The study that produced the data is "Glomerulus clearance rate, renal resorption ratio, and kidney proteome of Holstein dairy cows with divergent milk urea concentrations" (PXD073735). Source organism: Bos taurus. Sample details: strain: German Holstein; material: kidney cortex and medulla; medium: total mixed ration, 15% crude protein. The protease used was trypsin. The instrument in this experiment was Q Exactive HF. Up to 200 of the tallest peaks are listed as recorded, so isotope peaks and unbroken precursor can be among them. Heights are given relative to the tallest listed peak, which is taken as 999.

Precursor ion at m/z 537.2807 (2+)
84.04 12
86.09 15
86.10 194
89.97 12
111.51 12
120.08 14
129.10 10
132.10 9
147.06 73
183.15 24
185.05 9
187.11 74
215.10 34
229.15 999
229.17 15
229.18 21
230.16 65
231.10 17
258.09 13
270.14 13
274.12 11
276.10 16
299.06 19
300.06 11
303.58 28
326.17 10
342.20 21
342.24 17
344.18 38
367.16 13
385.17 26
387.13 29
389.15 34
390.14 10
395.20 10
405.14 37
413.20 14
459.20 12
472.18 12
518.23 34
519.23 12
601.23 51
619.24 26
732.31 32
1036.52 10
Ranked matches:
#1 DVC(pam)TELLPL, probability 98%
Modifications: propionamide on C3
Formula: C47H80N10O16S
Bond coverage: 6 of 8
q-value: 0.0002
From protein: Carbonyl reductase [NADPH] 1 (CBR1, Q3SZD7)
Protein positions: 120-128
Measured neutral mass: 1072.547 Da
Termini: one end was not made by the enzyme
Order taken from the database: D1-V2, T4-E5
Fragment ions: y_2 at 229.15, Imm-L/I at 86.10, a_2 at 187.11, y_2+i at 230.16, b_5-H2O at 601.23, int(TEL) at 344.18, int(C(pam)TE) at 405.14, b_3 at 389.15, b_2 at 215.10, int(C(pam)TEL) at 518.23, b_6 at 732.31, int(C(pam)TE-H2O) at 387.13, b_5 at 619.24, y_3 at 342.24, int(TE) at 231.10, int(C(pam)T) at 276.10, int(C(pam)T-H2O) at 258.09, Imm-E-H2O at 84.04, int(C(pam)TEL)+i at 519.23, b_4-H2O at 472.18, int(VC(pam)) at 274.12, y_1 at 132.10